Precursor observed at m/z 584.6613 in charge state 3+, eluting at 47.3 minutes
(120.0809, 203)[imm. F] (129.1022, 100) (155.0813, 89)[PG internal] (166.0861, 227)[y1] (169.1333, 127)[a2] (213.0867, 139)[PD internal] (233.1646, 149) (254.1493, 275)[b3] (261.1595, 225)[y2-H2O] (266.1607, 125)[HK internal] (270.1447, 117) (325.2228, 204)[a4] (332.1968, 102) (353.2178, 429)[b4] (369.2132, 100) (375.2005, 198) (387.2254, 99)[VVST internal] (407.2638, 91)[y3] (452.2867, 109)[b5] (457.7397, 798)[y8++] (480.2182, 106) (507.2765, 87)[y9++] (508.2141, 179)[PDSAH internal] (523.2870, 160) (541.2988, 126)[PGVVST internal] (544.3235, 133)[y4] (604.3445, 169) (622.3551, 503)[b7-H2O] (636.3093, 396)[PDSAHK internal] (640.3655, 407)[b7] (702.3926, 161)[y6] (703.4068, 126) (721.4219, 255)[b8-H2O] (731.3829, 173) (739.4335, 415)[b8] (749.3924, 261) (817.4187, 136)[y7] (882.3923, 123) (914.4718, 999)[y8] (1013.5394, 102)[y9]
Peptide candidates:
  VPGVVSTVVPDSAHKLF, fairly confident, 95%
Modifications: none
Theoretical neutral mass: 1750.9618 Da
Precursor mass error: +0.2 ppm
Matched intensity: 79%
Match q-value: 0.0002
Source protein: Splicing factor U2AF 65 kDa subunit (U2AF2, P26368)
Residues: 246-262
Species: Homo sapiens
Observed mass: 1750.962 Da
Stretches of unproven order: V1-G3, S6-T7, S12-A13, K15-L16

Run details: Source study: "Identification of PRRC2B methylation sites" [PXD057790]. Sample: Homo sapiens. Anti-HA immunoprecipitation from HEK 293T cells; S-trap digestion with chymotrypsin, reduction and alkylation, Oasis HLB cleanup; nanoAcquity nanoLC on Q Exactive Plus, DDA Top10; Proteome Discoverer search for arginine methylation. Sample conditions: strain: HEK 293T; extract: chymotrypsin digest. Cleavage enzyme: chymotrypsin. The spectra were recorded with HCD fragmentation.